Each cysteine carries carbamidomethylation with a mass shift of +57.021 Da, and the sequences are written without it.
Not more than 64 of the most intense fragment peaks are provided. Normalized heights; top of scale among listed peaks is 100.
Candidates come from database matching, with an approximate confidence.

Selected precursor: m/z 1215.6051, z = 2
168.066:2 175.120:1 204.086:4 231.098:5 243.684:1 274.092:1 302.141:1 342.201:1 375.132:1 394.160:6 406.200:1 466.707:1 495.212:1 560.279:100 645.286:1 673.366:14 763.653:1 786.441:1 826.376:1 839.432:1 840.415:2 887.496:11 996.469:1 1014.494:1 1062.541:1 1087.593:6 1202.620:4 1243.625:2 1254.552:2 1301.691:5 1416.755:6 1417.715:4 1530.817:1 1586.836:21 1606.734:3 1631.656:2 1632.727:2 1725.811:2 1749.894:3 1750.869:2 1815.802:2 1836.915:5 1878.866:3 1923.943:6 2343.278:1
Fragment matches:
175.120 y1 +R
406.200 y4 +SSG
560.279 y6 +PG
673.366 y7 +I
786.441 y8 +L
887.496 y9 +T
1087.593 y11 +SI
1202.620 y12 +D
1301.691 y13 +V
1416.755 y14 +D
1586.836 y16 +GL
1749.894 y17 +Y
1836.915 y18 +S
1923.943 y19 +S
231.098 b2 +TE
394.160 b3 +Y
1014.494 b9
302.141 y3-NH3
826.376 b7-H2O
996.469 b9-H2O
Possible identities: {"TEYLSSYGLDVDSITLIPGSSGR": 0.99}
Modified residues: none
Chemical formula: C106H168N26O39
Calculated monoisotopic mass: 2429.1962 Da
Matched intensity: 82%
Backbone bonds with an ion: 16 of 22
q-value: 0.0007
Taxon: Danio rerio
Observed mass: 2429.196 Da
Residues whose order the peaks leave open: T1-E2, G8-L9, S13-I14, P18-G19, S20-G22

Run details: Biological source: Danio rerio. The study asks how Notch signaling affects bone regeneration after mandibular injury in zebrafish, using pharmacological Notch inhibition and conditional transgenic Notch stimulation. Proteomics of the regenerating mandible tissue was used to examine how Notch shapes the metabolic landscape of the callus. Sample details: material: regenerating mandible tissue. Protein cleavage by trypsin. Data acquired on Q Exactive HF. Peaks come from MaxQuant's processed lists, in which most multiply charged fragments are given as 1+.